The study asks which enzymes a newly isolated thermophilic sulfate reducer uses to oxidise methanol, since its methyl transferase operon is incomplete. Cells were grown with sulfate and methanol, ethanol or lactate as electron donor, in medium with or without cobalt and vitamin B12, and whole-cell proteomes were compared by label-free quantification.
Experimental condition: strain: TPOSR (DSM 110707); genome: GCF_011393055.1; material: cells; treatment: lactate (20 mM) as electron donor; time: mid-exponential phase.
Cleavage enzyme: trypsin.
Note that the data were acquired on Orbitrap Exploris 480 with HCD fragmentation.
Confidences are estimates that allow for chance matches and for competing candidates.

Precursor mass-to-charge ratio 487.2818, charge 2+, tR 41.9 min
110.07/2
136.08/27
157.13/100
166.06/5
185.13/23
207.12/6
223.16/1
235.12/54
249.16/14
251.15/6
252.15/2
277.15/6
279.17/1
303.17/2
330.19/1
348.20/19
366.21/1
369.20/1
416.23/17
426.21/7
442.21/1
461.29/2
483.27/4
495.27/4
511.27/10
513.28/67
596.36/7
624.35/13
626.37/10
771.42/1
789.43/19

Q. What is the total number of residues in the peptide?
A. 8 residues.

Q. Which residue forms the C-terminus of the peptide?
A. Phenylalanine, written F.

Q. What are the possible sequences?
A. AIYLPHLF
Match confidence: 99%

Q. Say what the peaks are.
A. 157.13 [a2] | 513.28 [y4] | 235.12 [int PH] | 136.08 [Y immonium] | 185.13 [b2] | 789.43 [y6] | 348.20 [b6++] | 416.23 [y3] | 249.16 [int IY-CO] | 511.27 [int YLPH] | 626.37 [y5] | 251.15 [int HL] | 207.12 [int PH-CO] | 277.15 [int IY] | 495.27 [y4-H2O] | 110.07 [H immonium] | 461.29 [int LPHL] | 223.16 [int HL-CO] | 279.17 [y2]

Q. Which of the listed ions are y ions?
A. y2, y3, y4, y5 and y6.

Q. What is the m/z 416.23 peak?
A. The ion y3 accounts for m/z 416.23: the last 3 residues (HLF), charge 1+.

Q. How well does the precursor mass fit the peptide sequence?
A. The expected m/z is 487.2789, making the error +5.9 ppm.